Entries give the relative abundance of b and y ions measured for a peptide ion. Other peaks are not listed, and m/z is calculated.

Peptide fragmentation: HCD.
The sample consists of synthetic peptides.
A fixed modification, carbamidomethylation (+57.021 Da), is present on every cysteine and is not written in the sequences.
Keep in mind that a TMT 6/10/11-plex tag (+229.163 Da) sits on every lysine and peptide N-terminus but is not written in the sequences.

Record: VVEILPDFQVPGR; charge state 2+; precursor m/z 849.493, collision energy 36
703.389 (100%) = y6 | 557.350 (73%) = b3
329.239 (65%) = b1 | 783.518 (62%) = b5
670.434 (56%) = b4 | 915.468 (40%) = y8
329.193 (39%) = y3 | 1369.747 (32%) = y12
428.307 (27%) = b2 | 995.597 (21%) = b7
1270.679 (21%) = y11 | 1028.552 (19%) = y9
1141.636 (16%) = y10 | 175.119 (14%) = y1
1142.666 (11%) = b8 | 556.320 (6%) = y5
428.262 (4%) = y4 | 818.416 (3%) = y7
232.140 (1%) = y2

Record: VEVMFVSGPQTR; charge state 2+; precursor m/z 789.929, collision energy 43
458.281 (100%) = b2 | 688.390 (64%) = b4
557.350 (57%) = b3 | 329.239 (51%) = b1
175.119 (47%) = y1 | 835.459 (35%) = b5
501.278 (15%) = y4 | 645.331 (12%) = y6
276.167 (10%) = y2 | 558.299 (10%) = y5
1022.509 (10%) = y9 | 1121.577 (10%) = y10
891.468 (8%) = y8 | 934.527 (8%) = b6
1250.620 (8%) = y11 | 744.400 (6%) = y7
1021.559 (4%) = b7 | 1078.580 (4%) = b8
404.225 (3%) = y3

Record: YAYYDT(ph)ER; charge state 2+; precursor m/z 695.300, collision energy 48
175.119 (100%) = y1 | 464.271 (80%) = b2
393.234 (65%) = b1 | 627.334 (41%) = b3
304.162 (28%) = y2 | 905.424 (7%) = b5
790.397 (5%) = b4

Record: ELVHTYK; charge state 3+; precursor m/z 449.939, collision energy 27
571.365 (100%) = b3 | 354.716 (95%) = b4^2
640.387 (83%) = y3 | 539.339 (77%) = y2
405.240 (59%) = b5^2 | 376.276 (42%) = y1
389.226 (29%) = y4^2 | 472.297 (21%) = b2
708.424 (11%) = b4 | 320.697 (8%) = y3^2
486.771 (6%) = b6^2 | 359.213 (5%) = b1
777.446 (3%) = y4 | 270.173 (2%) = y2^2
495.303 (2%) = y6^2

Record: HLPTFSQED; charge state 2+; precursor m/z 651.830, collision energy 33
413.245 (100%) = b5^2 | 339.710 (77%) = b4^2
825.482 (77%) = b5 | 520.790 (46%) = b7^2
585.311 (44%) = b8^2 | 456.761 (42%) = b6^2
134.045 (39%) = y1 | 912.514 (37%) = b6
678.414 (23%) = b4 | 263.087 (22%) = y2
391.146 (16%) = y3 | 1040.573 (16%) = b7
478.178 (11%) = y4

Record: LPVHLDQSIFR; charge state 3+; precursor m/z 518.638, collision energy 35
539.375 (100%) = b3 | 765.389 (36%) = y6
338.721 (35%) = b4^2 | 343.254 (31%) = b1
650.362 (26%) = y5 | 878.473 (24%) = y7
452.776 (13%) = b6^2 | 440.307 (12%) = b2
522.303 (10%) = y4 | 175.119 (9%) = y1
508.270 (9%) = y8^2 | 676.434 (8%) = b4
322.187 (4%) = y2 | 395.263 (4%) = b5^2
516.806 (4%) = b7^2 | 435.271 (3%) = y3
560.322 (3%) = b8^2 | 1015.532 (3%) = y8
606.330 (2%) = y10^2

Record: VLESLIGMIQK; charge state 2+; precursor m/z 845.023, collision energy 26
805.480 (100%) = y5 | 884.565 (100%) = b6
329.239 (50%) = b1 | 571.365 (50%) = b3
771.481 (50%) = b5 | 918.564 (50%) = y6
1360.807 (50%) = y10

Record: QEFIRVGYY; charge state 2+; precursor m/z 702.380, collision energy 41
634.340 (100%) = b3 | 487.271 (75%) = b2
747.424 (37%) = b4 | 358.229 (31%) = b1
917.488 (24%) = y7 | 452.266 (21%) = b5^2
1046.531 (18%) = y8 | 182.081 (15%) = y1
657.336 (11%) = y5 | 345.145 (9%) = y2
770.420 (9%) = y6 | 530.311 (5%) = b7^2
501.234 (3%) = y4 | 611.843 (3%) = b8^2

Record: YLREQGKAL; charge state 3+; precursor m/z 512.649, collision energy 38
617.418 (100%) = y4 | 506.318 (83%) = b2
393.234 (76%) = b1 | 572.356 (39%) = y8^2
203.139 (34%) = y2 | 745.477 (34%) = y5
331.713 (32%) = b3^2 | 560.397 (29%) = y3
132.102 (27%) = y1 | 396.234 (24%) = b4^2
874.520 (24%) = y6 | 460.264 (22%) = b5^2
791.461 (17%) = b4 | 515.814 (12%) = y7^2
976.541 (12%) = b6 | 667.403 (5%) = b7^2

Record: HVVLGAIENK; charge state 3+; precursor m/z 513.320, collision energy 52
367.229 (100%) = b1 | 466.298 (70%) = b2
565.366 (27%) = b3 | 490.319 (18%) = y2
376.276 (15%) = y1 | 619.361 (12%) = y3
735.471 (9%) = b5 | 233.652 (6%) = b2^2
678.450 (5%) = b4 | 283.187 (4%) = b3^2
184.118 (3%) = b1^2 | 806.509 (2%) = b6
732.445 (1%) = y4

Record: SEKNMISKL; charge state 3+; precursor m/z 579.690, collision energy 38
576.392 (100%) = y3 | 524.797 (95%) = b5^2
581.339 (69%) = b6^2 | 459.276 (67%) = b4^2
689.476 (35%) = y4 | 646.412 (32%) = y7^2
446.245 (27%) = b2 | 710.934 (26%) = y8^2
402.255 (22%) = b3^2 | 489.360 (21%) = y2
317.202 (20%) = b1 | 624.855 (20%) = b7^2
820.516 (14%) = y5 | 410.762 (11%) = y5^2
934.559 (11%) = y6 | 917.546 (7%) = b4
1048.586 (6%) = b5 | 1161.670 (6%) = b6
803.484 (4%) = b8^2 | 1248.702 (4%) = b7
132.102 (2%) = y1